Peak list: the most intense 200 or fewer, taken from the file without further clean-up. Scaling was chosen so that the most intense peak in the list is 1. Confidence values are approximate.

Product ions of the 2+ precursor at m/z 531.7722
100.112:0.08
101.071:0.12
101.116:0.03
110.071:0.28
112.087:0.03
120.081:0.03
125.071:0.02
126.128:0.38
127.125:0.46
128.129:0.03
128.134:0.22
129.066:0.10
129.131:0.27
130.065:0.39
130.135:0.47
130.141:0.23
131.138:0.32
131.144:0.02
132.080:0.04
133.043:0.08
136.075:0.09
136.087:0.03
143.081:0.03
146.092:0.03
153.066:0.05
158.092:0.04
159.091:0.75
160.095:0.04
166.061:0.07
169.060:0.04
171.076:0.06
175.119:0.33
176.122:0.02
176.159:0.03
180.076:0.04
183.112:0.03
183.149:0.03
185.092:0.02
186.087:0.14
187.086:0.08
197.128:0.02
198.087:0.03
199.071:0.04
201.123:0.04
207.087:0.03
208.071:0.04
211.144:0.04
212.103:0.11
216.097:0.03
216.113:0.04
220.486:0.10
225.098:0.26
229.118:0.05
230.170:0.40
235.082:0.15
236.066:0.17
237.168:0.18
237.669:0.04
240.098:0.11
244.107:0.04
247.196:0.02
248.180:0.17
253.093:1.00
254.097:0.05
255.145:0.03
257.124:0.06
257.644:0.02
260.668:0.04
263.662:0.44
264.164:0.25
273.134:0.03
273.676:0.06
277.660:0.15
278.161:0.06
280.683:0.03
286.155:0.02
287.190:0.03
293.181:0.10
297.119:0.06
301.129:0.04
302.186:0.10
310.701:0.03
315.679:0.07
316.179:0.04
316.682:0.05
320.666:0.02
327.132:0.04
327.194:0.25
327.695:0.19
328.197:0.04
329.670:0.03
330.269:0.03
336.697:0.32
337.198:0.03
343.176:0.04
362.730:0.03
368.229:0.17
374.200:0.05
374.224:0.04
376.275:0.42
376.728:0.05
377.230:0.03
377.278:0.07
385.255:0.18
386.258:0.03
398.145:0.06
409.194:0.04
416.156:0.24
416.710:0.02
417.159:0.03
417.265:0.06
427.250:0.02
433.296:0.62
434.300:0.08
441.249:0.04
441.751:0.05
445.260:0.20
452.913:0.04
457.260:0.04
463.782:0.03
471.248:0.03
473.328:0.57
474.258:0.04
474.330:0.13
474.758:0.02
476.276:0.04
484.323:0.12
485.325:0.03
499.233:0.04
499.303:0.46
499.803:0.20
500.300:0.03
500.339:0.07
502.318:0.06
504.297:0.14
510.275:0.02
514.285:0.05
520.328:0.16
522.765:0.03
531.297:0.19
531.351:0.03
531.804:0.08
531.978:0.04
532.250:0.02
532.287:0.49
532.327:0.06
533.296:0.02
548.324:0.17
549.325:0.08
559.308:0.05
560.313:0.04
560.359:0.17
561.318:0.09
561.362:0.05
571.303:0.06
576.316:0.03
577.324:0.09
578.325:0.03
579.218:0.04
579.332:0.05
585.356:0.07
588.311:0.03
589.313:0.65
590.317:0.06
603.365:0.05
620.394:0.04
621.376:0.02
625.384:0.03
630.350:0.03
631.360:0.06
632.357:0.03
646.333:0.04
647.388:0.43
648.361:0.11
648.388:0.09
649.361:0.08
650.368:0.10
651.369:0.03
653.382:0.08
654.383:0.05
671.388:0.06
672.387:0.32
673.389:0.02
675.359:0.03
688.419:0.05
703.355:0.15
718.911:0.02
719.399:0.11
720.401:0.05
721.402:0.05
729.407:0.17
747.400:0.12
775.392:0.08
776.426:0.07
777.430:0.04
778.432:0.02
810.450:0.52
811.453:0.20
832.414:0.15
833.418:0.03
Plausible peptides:
1. DHYYVPLR - 0.98
Mods: none | Calculated monoisotopic mass: 1061.5294 Da | Precursor mass error: +0.4 ppm | Share of listed intensity explained: 31% | Bonds covered: 6 of 7 | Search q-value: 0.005 | Order not fixed by the main ion series: P6-L7
Ion assignments:
* 175.119 = y1 +R
* 385.255 = y3 +PL
* 484.323 = y4 +V
* 647.388 = y5 +Y
* 810.450 = y6 +Y
* 474.258 = y7^2 +H
* 253.093 = b2 +DH
* 416.156 = b3 +Y
* 579.218 = b4 +Y
* 158.092 = y1-NH3
* 368.229 = y3-NH3
* 235.082 = b2-H2O
* 398.145 = b3-H2O
* 225.098 = a2
* 522.765 = p-H2O^2
* 110.071 = imm H
* 112.087 = imm R-NH3
* 136.075 = imm Y
* 126.128 = reporter ion
* 127.125 = reporter ion
* 128.129 = reporter ion
* 128.134 = reporter ion
* 129.131 = reporter ion
* 130.135 = reporter ion
* 130.141 = reporter ion
* 131.138 = reporter ion
* 131.144 = reporter ion
* 176.122 = y1 iso1
* 254.097 = b2 iso1
* 386.258 = y3 iso1
* 417.159 = b3 iso1
* 474.758 = y7^2 iso1
* 485.325 = y4 iso1
* 648.388 = y5 iso1
* 811.453 = y6 iso1

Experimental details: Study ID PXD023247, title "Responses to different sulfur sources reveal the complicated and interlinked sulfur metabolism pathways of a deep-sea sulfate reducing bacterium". The sample comes from Oceanidesulfovibrio marinus. Sample conditions: run type: fraction series; strain: CS1; material: cells. Proteolysis: trypsin. Peptides were fragmented with HCD and the spectra were recorded on Q Exactive Plus.